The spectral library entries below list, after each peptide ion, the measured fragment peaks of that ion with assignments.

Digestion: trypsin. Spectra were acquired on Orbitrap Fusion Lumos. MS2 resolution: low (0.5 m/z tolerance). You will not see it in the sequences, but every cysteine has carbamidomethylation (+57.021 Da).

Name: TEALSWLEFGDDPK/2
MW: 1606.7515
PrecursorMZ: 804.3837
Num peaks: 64
203.15 14 a2
231.19 41 b2
244.16 42 y2
302.17 58 b3
387.27 12 a4
429.28 11
435.18 11
516.35 12
531.26 17 y5
546.23 10
564.25 12
601.50 9
642.39 17
652.46 10
659.43 10
663.48 9
670.42 12 b6-H2O
677.33 15
678.37 38 y6
720.44 9
770.55 11
777.59 9
783.39 11 b7-H2O
789.35 15 y7-H2O
799.37 12
807.41 41 y7
820.91 10
847.60 16
863.37 29
868.59 10
874.60 9
882.60 11
897.59 10
900.59 11
902.54 18 a8 or y8-H2O
917.70 10
920.47 61 y8
938.62 10
942.58 10
947.60 10
950.46 26
960.61 11
967.73 11
972.61 11
977.13 14
999.64 11
1008.53 9
1035.69 12
1040.71 14
1046.54 10
1049.57 15 a9
1063.60 13
1069.58 9
1072.72 11
1091.77 11
1096.74 10
1106.55 62 y9
1134.65 14 b10
1144.68 30
1154.80 12
1175.62 13 y10-H2O
1193.59 100 y10
1306.72 28 y11
1377.71 36 y12
ID confidence: 0.99

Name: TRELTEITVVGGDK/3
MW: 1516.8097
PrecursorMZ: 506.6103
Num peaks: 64
171.17 5
173.15 5
201.18 4
329.25 5
357.19 4
376.28 29 y4
404.42 4
408.47 5
413.19 4
432.47 4
450.10 5
463.79 12 b8-H2O++
469.37 6
472.90 16 b8++
475.31 57 y5
478.32 5
479.59 4
484.34 4
488.25 5
489.36 8
490.50 5
497.46 10
500.50 21
501.28 5
513.29 4
522.07 4
541.29 4
545.39 5
550.48 6
557.36 4
559.25 9
574.35 33 y6
583.36 12 b5-H2O
598.45 7
601.42 14 b5
608.70 6
611.23 4
614.44 4
627.35 4
629.53 4
632.42 5
635.53 4
649.34 6
658.52 9
667.32 4
671.42 8
675.39 66 y7
686.40 7 b13++
702.48 12 a6
712.37 5 b6-H2O
713.33 14 b6-NH3
730.44 100 b6
778.36 7
788.45 14 y8
813.48 5
815.53 7
824.41 5
842.38 12
843.45 33 b7
900.57 6
917.50 5 y9
926.54 25 b8-H2O
944.55 17 b8
1043.61 8 b9
ID confidence: 0.99

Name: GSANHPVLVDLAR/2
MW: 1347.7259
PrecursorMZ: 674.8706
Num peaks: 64
359.34 8 y3
439.34 16 a5
448.22 9
467.29 19 b5
489.54 8
501.51 7
510.47 9 y9++
547.35 9 b6-NH3
567.61 5 y10++
573.39 6 y5
617.47 7
631.41 5
638.45 5
643.43 5
646.44 6
652.62 5
656.36 8
657.52 9
661.20 10
666.34 33 p-H2O++
667.03 41
670.93 9
686.49 6 y6
696.17 5
717.63 11
742.48 5
759.48 4 b8-NH3
760.54 8
764.46 9
767.63 6 y7-H2O
785.54 11 y7
787.42 7
795.63 20
802.64 6
804.40 21
817.49 5
821.56 8
823.49 6
831.34 19
832.11 7
844.43 6
852.67 8
863.53 7
875.45 5 b9
882.62 100 y8
887.78 14
888.62 6
894.49 11
906.25 5
907.58 5
917.60 13
924.51 12
934.60 4
942.64 5
952.70 6
977.58 8
990.55 8 b10
995.57 9
1017.57 5
1019.62 10 y9
1037.58 9
1135.65 5
1150.69 7
1320.68 4
ID confidence: 0.99

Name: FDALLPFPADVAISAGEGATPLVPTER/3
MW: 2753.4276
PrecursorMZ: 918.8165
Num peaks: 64
263.19 6 b2
300.22 7
334.16 17 b3
342.15 12
376.28 8
383.25 6
402.27 7
406.60 6
413.35 16
419.32 10 a4
441.25 6
447.28 15 b4
454.25 9
502.29 55 y4
515.42 6
528.33 9
532.39 12 a5
560.33 11 b5
567.39 8
570.35 7
601.42 11 y5
627.36 8
697.70 11
698.54 26
714.52 7 y6
740.39 6 y15-H2O++
791.51 7
804.47 6 b7
811.51 100 y7
826.66 25
859.65 6
865.89 26
884.65 26
898.55 6
912.60 38 y8
934.22 21
969.29 23
983.55 13 y9
1013.26 48
1026.63 7
1040.62 40 y10
1068.79 16 b22-H2O++
1077.85 66 b22++
1087.64 7 b10
1127.31 28 b23++
1142.76 9
1155.47 10
1169.69 15 y11
1176.33 6
1184.94 50
1206.60 6
1208.71 10 y12-H2O
1212.67 8
1226.70 34 y12
1240.70 9 b12-NH3
1249.42 25
1257.73 9 b12
1283.70 9
1297.87 32 y13
1321.72 8
1366.75 13 y14-H2O
1384.78 32 y14
1497.89 9 y15
1568.87 7 y16
ID confidence: 0.99

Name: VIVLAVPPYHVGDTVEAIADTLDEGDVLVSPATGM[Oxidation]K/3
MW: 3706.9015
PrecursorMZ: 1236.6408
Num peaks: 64
213.19 10 b2
312.21 16 b3
383.30 34
397.37 19 a4
425.32 17 b4
452.28 12 y4
468.41 11 a5
482.33 21
496.37 66 b5
556.38 25
595.40 32 b6
620.35 47 y6
643.37 54
689.33 11 y7-H2O
707.37 100 y7
742.57 16
766.58 10
772.41 12
806.48 21 y8
831.71 10
855.55 21
919.57 41 y9
954.63 13
966.52 11
997.58 13
1018.57 13 y10
1047.99 17
1055.64 10
1069.55 11
1095.58 28 y32+++
1097.87 15
1126.73 17
1133.70 10 y11
1144.88 10
1166.55 47
1190.66 27 y12
1197.25 19
1251.76 12 y25-H2O++
1255.75 12
1265.73 11
1279.70 44
1319.75 19 y13
1350.72 27
1370.80 18
1417.77 10 y14-NH3
1434.76 28 y14
1449.77 12
1465.76 39
1483.79 10
1520.78 14
1525.07 26
1527.90 16
1533.23 11
1548.84 40
1557.47 26 y30++
1560.87 10 b15
1566.82 22
1689.98 15 b16
1761.02 19 b17
1764.97 10
1794.90 25
1873.99 25 b18
1923.97 15
1945.08 12 b19
ID confidence: 0.99